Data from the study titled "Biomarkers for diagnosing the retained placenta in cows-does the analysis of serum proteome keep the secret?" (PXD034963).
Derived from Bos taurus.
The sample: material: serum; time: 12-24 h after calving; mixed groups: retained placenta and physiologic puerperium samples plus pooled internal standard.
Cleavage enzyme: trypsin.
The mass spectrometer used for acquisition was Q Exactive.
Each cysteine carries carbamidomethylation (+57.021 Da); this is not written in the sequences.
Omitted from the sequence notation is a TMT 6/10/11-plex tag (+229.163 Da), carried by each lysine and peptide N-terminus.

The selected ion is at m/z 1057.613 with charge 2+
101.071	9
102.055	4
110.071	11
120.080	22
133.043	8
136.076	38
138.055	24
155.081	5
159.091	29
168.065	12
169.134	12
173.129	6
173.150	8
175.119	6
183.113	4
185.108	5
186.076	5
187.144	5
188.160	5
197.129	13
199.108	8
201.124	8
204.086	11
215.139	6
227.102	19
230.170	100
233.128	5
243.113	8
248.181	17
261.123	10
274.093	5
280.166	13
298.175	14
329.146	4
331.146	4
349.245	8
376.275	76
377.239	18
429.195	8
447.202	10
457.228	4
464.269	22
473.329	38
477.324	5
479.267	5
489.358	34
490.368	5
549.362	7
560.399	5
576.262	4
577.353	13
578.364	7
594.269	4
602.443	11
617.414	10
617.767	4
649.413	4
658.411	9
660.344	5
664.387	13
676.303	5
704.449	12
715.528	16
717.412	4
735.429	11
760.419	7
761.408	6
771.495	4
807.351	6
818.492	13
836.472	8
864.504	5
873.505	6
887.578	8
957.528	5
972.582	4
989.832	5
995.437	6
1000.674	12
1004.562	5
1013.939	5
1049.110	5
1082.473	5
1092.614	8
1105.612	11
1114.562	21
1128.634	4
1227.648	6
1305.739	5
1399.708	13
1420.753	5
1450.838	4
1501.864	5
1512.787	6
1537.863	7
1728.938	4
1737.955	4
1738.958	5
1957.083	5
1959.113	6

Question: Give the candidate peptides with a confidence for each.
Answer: FSISATYDLGDILLK 99%

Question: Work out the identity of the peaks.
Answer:
120.080: imm F
136.076: imm Y
230.170: whole tag
349.245: a1
376.275: y1
377.239: b1
464.269: b2
489.358: y2
549.362: a3
577.353: b3
602.443: y3
664.387: b4
715.528: y4
717.412: b5-H2O
735.429: b5
760.419: y12-H2O^2
836.472: b6
887.578: y6
1000.674: y7
1049.110: parent-NH3^2
1114.562: b8
1227.648: b9
1399.708: b11
1450.838: y11
1512.787: b12
1537.863: y12
1737.955: y14
1738.958: b14